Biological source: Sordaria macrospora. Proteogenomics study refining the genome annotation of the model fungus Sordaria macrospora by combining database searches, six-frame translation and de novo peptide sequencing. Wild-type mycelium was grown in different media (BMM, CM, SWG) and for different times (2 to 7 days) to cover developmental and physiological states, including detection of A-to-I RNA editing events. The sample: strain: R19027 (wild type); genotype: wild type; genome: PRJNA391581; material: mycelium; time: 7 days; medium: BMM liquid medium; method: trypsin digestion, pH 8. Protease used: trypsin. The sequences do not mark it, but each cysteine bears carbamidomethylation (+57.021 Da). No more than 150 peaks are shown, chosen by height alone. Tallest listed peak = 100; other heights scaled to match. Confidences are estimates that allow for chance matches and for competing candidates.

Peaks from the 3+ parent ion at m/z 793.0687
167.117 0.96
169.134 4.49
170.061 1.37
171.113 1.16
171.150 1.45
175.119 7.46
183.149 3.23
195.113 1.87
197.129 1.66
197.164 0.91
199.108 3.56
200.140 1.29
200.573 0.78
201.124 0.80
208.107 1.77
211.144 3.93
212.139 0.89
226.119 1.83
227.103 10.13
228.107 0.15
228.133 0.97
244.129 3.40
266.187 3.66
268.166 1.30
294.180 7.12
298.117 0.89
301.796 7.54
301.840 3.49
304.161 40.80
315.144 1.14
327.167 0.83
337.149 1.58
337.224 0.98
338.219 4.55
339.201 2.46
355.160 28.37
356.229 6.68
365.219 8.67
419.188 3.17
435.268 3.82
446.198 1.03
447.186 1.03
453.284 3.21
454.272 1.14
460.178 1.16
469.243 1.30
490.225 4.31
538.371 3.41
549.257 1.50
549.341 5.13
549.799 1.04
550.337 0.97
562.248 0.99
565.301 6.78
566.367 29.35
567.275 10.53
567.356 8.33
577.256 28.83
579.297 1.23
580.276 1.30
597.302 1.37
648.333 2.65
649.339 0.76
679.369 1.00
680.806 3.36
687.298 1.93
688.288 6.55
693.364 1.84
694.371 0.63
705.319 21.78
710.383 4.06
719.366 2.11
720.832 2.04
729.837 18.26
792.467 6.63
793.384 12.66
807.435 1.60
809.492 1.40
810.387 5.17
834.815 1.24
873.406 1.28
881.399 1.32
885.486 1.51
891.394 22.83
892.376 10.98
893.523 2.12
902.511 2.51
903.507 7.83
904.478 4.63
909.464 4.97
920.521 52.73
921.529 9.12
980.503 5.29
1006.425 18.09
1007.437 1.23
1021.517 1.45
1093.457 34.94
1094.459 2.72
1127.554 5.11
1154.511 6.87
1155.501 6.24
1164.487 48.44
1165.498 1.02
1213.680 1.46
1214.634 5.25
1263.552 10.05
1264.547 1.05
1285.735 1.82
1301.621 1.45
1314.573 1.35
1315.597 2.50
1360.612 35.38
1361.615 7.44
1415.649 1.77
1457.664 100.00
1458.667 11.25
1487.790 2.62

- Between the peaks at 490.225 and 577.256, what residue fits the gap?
  The gap comes to 87.031. The residue that fits is serine (S), residue mass 87.032.

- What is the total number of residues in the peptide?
  The peptide has 21 residues.

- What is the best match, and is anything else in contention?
  KNLPLPEQPPVASDWQSADER
Est. probability: 0.99

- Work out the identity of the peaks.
  int(PP-CO) 167.117; int(PV-CO) 169.134; int(VA) 171.113; y1 175.119; int(LP-CO) 183.149; int(PP) 195.113; int(PV) 197.129; int(PE-CO) 199.108; int(NL-CO) 200.140; int(LP) 211.144; b2-NH3 226.119; int(PE) 227.103; int(PE)+i 228.107; int(NL) 228.133; int(PVA) 268.166; int(PPV) 294.180; y2 304.161; int(WQ) 315.144; int(PEQ-H2O) 337.149; b3-H2O 338.219; b3-NH3 339.201; int(PEQ) 355.160; b3 356.229; int(PPVA) 365.219; y3 419.188; b4-H2O 435.268; y7²⁺ 446.198; b4 453.284; y4 490.225; a5 538.371; b5-NH3 549.341; int(PLPEQ) 565.301; b5 566.367; int(PPVASD) 567.275; y5 577.256; int(PEQPPV) 648.333; int(PEQPPV)+i 649.339; y12²⁺ 680.806; y6-H2O 687.298; y6-NH3 688.288; y6 705.319; y13-NH3²⁺ 720.832; y7 891.394; b8-H2O 902.511; b8-NH3 903.507; b8 920.521; b8+i 921.529; y8 1006.425; y8+i 1007.437; y9 1093.457; y9+i 1094.459; y10 1164.487; y10+i 1165.498; b11 1213.680; y11 1263.552; y11+i 1264.547; y12 1360.612; y12+i 1361.615; y13 1457.664; y13+i 1458.667

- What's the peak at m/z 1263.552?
  The peak at m/z 1263.552 belongs to y11, i.e. the last 11 residues (VASDWQSADER), charge 1+.